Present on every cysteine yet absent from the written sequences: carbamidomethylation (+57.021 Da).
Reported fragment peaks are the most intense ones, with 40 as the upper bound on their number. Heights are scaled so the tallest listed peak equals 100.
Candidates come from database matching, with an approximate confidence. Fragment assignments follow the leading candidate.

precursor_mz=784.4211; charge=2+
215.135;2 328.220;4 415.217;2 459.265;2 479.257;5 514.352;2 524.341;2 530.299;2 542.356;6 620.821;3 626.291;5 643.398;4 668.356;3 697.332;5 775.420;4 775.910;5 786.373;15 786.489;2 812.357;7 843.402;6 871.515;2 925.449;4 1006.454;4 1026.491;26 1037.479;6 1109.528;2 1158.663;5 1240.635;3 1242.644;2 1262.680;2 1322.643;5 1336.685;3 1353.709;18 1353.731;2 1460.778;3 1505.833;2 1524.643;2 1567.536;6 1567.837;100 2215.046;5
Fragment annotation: 328.220 b3, 479.257 y4, 524.341 b4-H2O, 542.356 b4, 620.821 y10²⁺, 626.291 y5, 643.398 b5, 668.356 y11-H2O²⁺, 697.332 y6, 775.420 p-H2O²⁺, 775.910 p-NH3²⁺, 812.357 y7, 871.515 b7, 925.449 y8, 1026.491 y9, 1240.635 y10, 1336.685 y11-NH3, 1353.709 y11, 1567.837 p
Leading candidate: TILK[+86.0368]TLDAM[+15.9949]AFNK
Probability: 0.90
Also possible: n/a
Explained intensity: 72%
Cleavages seen: 8 of 12
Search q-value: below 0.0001
Protein match: Beta-hexosaminidase subunit beta (Hexb, P20060)
Protein's organism: Mus musculus
Precursor neutral mass: 1566.828 Da
Residues whose order the peaks leave open: T1-I2, A10-K13

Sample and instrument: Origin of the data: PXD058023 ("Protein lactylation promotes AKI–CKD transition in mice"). Sample organism: Mus musculus. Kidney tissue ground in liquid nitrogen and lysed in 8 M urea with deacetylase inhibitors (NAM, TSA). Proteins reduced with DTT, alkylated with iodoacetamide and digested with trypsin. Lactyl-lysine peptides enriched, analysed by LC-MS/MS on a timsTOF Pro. Sample conditions: material: kidney. Proteins were digested with trypsin. Data were collected on timsTOF Pro. Peaks come from MaxQuant's processed lists, in which most multiply charged fragments are given as 1+.